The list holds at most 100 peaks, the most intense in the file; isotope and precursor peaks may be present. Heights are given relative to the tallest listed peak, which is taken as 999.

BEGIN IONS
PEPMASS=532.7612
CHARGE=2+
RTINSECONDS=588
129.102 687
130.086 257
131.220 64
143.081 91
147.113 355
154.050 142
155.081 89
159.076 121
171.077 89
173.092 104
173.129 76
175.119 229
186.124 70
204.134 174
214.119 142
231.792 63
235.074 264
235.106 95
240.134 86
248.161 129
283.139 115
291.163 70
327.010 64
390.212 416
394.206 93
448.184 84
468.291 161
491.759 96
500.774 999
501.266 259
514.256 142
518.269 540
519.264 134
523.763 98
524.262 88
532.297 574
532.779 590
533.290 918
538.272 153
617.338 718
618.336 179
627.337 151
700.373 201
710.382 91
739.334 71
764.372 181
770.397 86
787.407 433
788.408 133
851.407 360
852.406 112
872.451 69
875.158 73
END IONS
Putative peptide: GGVSM(ox)VQGASR
Match probability: 0.99
Alternatives: none in contention
PTMs: oxidation on M5 | Elemental formula: C41H73N15O16S | Theoretical neutral mass: 1063.5080 Da | Measured neutral mass: 1063.508 Da | Residues the ladder does not order: G1-V3, G8-S10
Assigned peaks: y1 = 175.119, y4 = 390.212, y5 = 518.269, y6 = 617.338, y7 = 764.372, y8 = 851.407, b3 = 214.119, b5 = 448.184, y7-CH4SO = 700.373, y8-CH4SO = 787.407, b4-H2O = 283.139, a3 = 186.124, y6 13C = 618.336, y8-CH4SO 13C = 788.408, y8 13C = 852.406

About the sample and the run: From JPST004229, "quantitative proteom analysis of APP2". The sample was obtained from Arabidopsis thaliana. Enzyme used for proteolysis: trypsin. Acquisition: HCD on Orbitrap Exploris 480.